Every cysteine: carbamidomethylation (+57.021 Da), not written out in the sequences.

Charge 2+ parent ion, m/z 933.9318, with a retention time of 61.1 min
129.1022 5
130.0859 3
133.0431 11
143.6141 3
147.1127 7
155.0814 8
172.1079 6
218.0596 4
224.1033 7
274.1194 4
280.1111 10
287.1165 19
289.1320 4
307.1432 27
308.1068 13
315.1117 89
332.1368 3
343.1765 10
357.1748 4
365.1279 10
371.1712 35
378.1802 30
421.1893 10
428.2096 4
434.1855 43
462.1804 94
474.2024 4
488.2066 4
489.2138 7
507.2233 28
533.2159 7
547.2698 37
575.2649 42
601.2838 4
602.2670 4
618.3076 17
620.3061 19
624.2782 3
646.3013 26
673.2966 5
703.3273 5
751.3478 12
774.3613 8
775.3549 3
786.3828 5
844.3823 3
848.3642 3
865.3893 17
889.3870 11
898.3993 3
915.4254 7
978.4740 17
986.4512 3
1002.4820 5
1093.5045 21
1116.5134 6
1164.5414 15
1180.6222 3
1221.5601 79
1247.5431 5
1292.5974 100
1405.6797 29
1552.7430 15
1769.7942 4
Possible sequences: {"PGCFIAGADINMLEACK": "99%"}
Modifications: only the fixed ones
Elemental formula: C79H127N21O25S3
Theoretical neutral mass: 1865.8474 Da
Precursor error: +0.9 ppm
Cleavages seen: 16 of 16
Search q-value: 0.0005
Protein: Trifunctional enzyme subunit alpha, mitochondrial (PSYICH_LOCUS4018, A0A9P0CMP8)
Taxon: Psylliodes chrysocephalus
Precursor neutral mass: 1865.849 Da
Order not shown by the fragments: none
Labelled peaks: {"y1-H2O": 129.1022, "y1-NH3": 130.0859, "Imm-C(cam)": 133.0431, "y1": 147.1127, "b2": 155.0814, "int GC": 218.0596, "int CF-CO": 280.1111, "a3": 287.1165, "y2-H2O": 289.1320, "y2": 307.1432, "int CF": 308.1068, "b3": 315.1117, "int GADI": 357.1748, "int GCF": 365.1279, "y3": 378.1802, "int CFI": 421.1893, "a4": 434.1855, "b4": 462.1804, "int DINM": 474.2024, "y4-H2O": 489.2138, "y4": 507.2233, "a5": 547.2698, "b5": 575.2649, "a6": 618.3076, "y5": 620.3061, "b6": 646.3013, "b7": 703.3273, "y6": 751.3478, "b8": 774.3613, "y7-NH3": 848.3642, "y7": 865.3893, "b9": 889.3870, "y8": 978.4740, "y9": 1093.5045, "b11": 1116.5134, "y10": 1164.5414, "y11": 1221.5601, "b12": 1247.5431, "y12": 1292.5974, "y13": 1405.6797, "y14": 1552.7430, "y16": 1769.7942}

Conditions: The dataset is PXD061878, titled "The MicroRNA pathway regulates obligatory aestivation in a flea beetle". Sample from Psylliodes chrysocephalus. The sample: material: whole body, adult females (pool of 4). The digest was prepared with trypsin. These are HCD spectra acquired on Q Exactive.